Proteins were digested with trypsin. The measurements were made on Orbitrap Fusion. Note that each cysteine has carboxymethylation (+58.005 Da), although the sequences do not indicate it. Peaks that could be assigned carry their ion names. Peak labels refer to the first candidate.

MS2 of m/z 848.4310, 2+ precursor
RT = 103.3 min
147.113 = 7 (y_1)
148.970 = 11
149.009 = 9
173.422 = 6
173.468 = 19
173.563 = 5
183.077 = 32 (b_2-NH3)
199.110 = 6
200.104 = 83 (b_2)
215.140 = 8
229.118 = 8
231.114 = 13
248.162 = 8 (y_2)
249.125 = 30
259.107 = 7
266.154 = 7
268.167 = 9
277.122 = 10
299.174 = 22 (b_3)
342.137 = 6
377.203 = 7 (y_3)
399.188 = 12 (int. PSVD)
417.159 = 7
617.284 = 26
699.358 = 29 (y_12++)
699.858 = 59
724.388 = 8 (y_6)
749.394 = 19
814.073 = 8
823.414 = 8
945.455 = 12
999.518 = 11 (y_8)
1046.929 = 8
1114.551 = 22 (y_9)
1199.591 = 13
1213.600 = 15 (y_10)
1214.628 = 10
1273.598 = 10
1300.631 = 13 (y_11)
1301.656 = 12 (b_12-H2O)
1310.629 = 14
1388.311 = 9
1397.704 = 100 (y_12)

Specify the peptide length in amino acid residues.
It contains 15 residues.

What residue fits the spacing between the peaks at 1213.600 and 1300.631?
The difference is 87.031, which corresponds to serine (S), residue mass 87.032.

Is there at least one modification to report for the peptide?
No modifications to list.

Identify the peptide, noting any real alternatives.
AQVPSVDFQSFLETK (99%)

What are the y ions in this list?
y1, y2, y3, y6, y8, y9, y10, y11 and y12.